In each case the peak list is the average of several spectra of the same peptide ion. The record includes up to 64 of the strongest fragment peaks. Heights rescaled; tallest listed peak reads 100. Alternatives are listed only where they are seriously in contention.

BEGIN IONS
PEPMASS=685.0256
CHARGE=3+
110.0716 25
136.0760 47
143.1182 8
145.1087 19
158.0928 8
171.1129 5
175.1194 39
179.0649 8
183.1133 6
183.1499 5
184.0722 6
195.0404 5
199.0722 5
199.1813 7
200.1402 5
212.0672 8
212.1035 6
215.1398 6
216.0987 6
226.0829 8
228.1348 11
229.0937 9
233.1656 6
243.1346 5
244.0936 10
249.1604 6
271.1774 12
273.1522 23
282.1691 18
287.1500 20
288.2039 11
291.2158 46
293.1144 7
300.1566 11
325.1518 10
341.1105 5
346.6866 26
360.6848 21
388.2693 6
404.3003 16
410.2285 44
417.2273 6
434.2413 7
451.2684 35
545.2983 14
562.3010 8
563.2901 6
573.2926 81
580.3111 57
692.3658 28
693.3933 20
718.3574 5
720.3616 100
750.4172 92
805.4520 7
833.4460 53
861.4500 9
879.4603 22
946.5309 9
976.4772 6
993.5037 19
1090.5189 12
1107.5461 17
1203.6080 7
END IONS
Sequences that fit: {"[+144.1021]-HQYFILNNEGIEYLR": "confident, 99%"}
Molecular formula: C92[13C]3H141N24[15N]O26
Intensity explained: 83%
Order taken from the database: none
Peak annotations: immonium H (110.0716); immonium Y (136.0760); internal GI-CO (143.1182); intact tag (145.1087); y1-NH3 (158.0928); internal GI (171.1129); y1 (175.1194); internal LN-CO (200.1402); internal IE-CO (215.1398); internal NE-CO (216.0987); internal NE-H2O (226.0829); internal LN (228.1348); internal NN (229.0937); internal IE (243.1346); internal NE (244.0936); y2-NH3 (271.1774); b1 (282.1691); b3^2 (287.1500); y2 (288.2039); internal EY (293.1144); internal EGI (300.1566); b4^2 (360.6848); b2 (410.2285); b5^2 (417.2273); y3-NH3 (434.2413); y3 (451.2684); a3 (545.2983); y4-H2O (562.3010); y4-NH3 (563.2901); b3 (573.2926); y4 (580.3111); a4 (692.3658); y5 (693.3933); b4 (720.3616); y6 (750.4172); a5 (805.4520); b5 (833.4460); y7-H2O (861.4500); y7 (879.4603); b6 (946.5309); y8-NH3 (976.4772); y8 (993.5037); y9-NH3 (1090.5189); y9 (1107.5461); y10-NH3 (1203.6080)

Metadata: Species sampled: Plasmodium falciparum. The data were collected using HCD fragmentation.